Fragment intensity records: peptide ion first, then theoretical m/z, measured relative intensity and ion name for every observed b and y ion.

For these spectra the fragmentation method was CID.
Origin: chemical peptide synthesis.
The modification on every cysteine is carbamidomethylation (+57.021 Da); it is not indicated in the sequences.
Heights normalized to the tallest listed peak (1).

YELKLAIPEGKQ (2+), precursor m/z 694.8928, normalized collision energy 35
275.171;0.01 "y2"
293.113;0.07 "b2"
332.193;0.07 "y3"
406.197;0.05 "b3"
416.252;0.01 "b7^2+"
428.250;0.01 "y8^2+"
461.235;0.01 "y4"
492.298;0.02 "y9^2+"
529.300;0.01 "b9^2+"
534.292;0.04 "b4"
548.840;0.17 "y10^2+"
558.288;1.00 "y5"
613.361;0.02 "y11^2+"
621.858;0.02 "b11^2+"
647.376;0.11 "b5"
671.372;0.17 "y6"
718.413;0.16 "b6"
742.409;0.14 "y7"
831.497;0.98 "b7"
855.493;0.21 "y8"
928.550;0.02 "b8"
983.588;0.06 "y9"
1057.593;0.12 "b9"
1096.672;0.04 "y10"
1114.614;0.05 "b10"
1225.715;0.01 "y11"
1242.709;0.11 "b11"

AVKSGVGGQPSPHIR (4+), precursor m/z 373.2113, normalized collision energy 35
142.425;0.01 "y3^3+"
150.108;0.01 "b3^2+"
171.113;0.09 "b2"
175.119;0.01 "y1"
193.624;0.01 "b4^2+"
213.135;0.01 "y3^2+"
222.134;0.01 "b5^2+"
236.138;0.03 "y6^3+"
261.661;0.03 "y4^2+"
271.668;0.09 "b6^2+"
278.824;0.02 "y7^3+"
288.203;0.01 "y2"
297.831;0.03 "y8^3+"
299.208;0.01 "b3"
300.179;0.02 "b7^2+"
305.177;0.01 "y5^2+"
316.839;0.18 "y9^3+"
328.690;0.03 "b8^2+"
349.861;0.02 "y10^3+"
353.703;0.47 "y6^2+"
386.240;0.01 "b4"
392.719;0.06 "b9^2+"
397.879;0.02 "y12^3+"
401.547;0.01 "b13^3+"
417.733;0.03 "y7^2+"
425.262;0.01 "y3"
439.242;0.01 "b14^3+"
441.246;1.00 "b10^2+"
443.261;0.04 "b5"
446.243;0.06 "y8^2+"
473.600;0.15 "y14^3+"
474.754;0.40 "y9^2+"
484.762;0.01 "b11^2+"
522.315;0.07 "y4"
524.288;0.01 "y10^2+"
533.288;0.01 "b12^2+"
542.330;0.11 "b6"
552.799;0.01 "y11^2+"
596.315;0.03 "y12^2+"
599.351;0.02 "b7"
609.347;0.01 "y5"
656.373;0.01 "b8"
658.359;0.01 "b14^2+"
660.363;0.01 "y13^2+"
706.399;0.05 "y6"
784.431;0.01 "b9"
834.458;0.01 "y7"
881.484;0.01 "b10"
891.480;0.01 "y8"

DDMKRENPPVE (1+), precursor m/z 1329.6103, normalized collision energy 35
441.234;0.01 "y4"
490.197;0.01 "b4"
555.277;0.01 "y5"
646.298;0.01 "b5"
684.320;0.01 "y6"
775.340;0.01 "b6"
840.421;0.01 "y7"
889.383;0.01 "b7"
968.516;0.01 "y8"
986.436;0.04 "b8"
1083.489;0.01 "b9"
1099.556;1.00 "y9"
1182.557;0.03 "b10"
1214.583;0.26 "y10"

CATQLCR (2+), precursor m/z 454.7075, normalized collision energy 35
175.119;0.18 "y1"
232.075;0.42 "b2"
288.650;0.03 "y4^2+"
333.123;0.28 "b3"
335.150;0.35 "y2"
339.174;0.11 "y5^2+"
374.692;0.04 "y6^2+"
448.234;0.78 "y3"
461.181;0.06 "b4"
574.265;0.15 "b5"
576.292;0.39 "y4"
677.340;1.00 "y5"
734.296;0.10 "b6"
748.377;0.05 "y6"

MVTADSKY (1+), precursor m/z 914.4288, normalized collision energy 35
310.176;0.14 "y2"
332.164;0.17 "b3"
397.208;0.59 "y3"
403.201;0.10 "b4"
512.235;0.30 "y4"
518.228;0.69 "b5"
583.272;0.28 "y5"
605.260;1.00 "b6"
684.320;0.89 "y6"
733.355;0.96 "b7"
783.388;0.10 "y7"

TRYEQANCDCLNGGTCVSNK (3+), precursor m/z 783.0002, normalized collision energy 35
224.132;0.01 "y4^2+"
258.156;0.06 "b2"
261.156;0.03 "y2"
304.147;0.02 "y5^2+"
348.188;0.30 "y3"
383.182;0.01 "y7^2+"
421.219;0.03 "b3"
432.204;0.03 "b7^2+"
447.256;0.07 "y4"
468.714;0.04 "y9^2+"
512.219;0.07 "b8^2+"
525.256;0.09 "y10^2+"
550.262;0.14 "b4"
569.733;0.11 "b9^2+"
605.271;0.15 "y11^2+"
607.287;0.18 "y5"
649.748;0.14 "b10^2+"
662.785;0.07 "y12^2+"
678.321;0.21 "b5"
706.290;0.36 "b11^2+"
708.334;0.20 "y6"
742.800;0.11 "y13^2+"
749.358;0.22 "b6"
763.312;0.41 "b12^2+"
765.356;1.00 "y7"
791.822;0.05 "b13^2+"
799.821;0.07 "y14^2+"
820.333;0.05 "b14^2+"
822.377;0.44 "y8"
835.340;0.11 "y15^2+"
863.401;0.19 "b7"
870.857;0.11 "b15^2+"
899.369;0.02 "y16^2+"
936.420;0.48 "y9"
950.872;0.05 "b16^2+"
963.891;0.02 "y17^2+"
1000.406;0.32 "b17^2+"
1023.431;0.07 "b8"
1043.922;0.09 "b18^2+"
1045.422;0.09 "y18^2+"
1049.504;0.09 "y10"
1100.944;0.16 "b19^2+"
1123.473;0.02 "y19^2+"
1138.458;0.09 "b9"
1209.535;0.03 "y11"
1298.489;0.03 "b10"
1324.562;0.02 "y12"
1411.573;0.06 "b11"
1484.593;0.01 "y13"
1525.616;0.01 "b12"
1582.637;0.01 "b13"

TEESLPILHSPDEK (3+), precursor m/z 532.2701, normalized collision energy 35
196.095;0.01 "y3^2+"
231.098;0.17 "b2"
276.155;0.08 "y2"
288.137;0.01 "y5^2+"
356.667;0.02 "y6^2+"
360.140;0.04 "b3"
391.182;0.01 "y3"
413.209;0.01 "y7^2+"
447.172;0.02 "b4"
469.751;0.01 "y8^2+"
488.235;0.02 "y4"
518.277;0.16 "y9^2+"
554.288;0.01 "b10^2+"
560.256;0.02 "b5"
574.819;0.06 "y10^2+"
575.267;0.06 "y5"
602.814;0.01 "b11^2+"
618.335;0.27 "y11^2+"
657.309;0.01 "b6"
660.328;0.12 "b12^2+"
682.856;1.00 "y12^2+"
712.326;0.02 "y6"
724.849;0.01 "b13^2+"
747.378;0.06 "y13^2+"
825.410;0.01 "y7"
883.477;0.01 "b8"
938.494;0.01 "y8"
1020.536;0.01 "b9"
1035.547;0.01 "y9"
1107.568;0.01 "b10"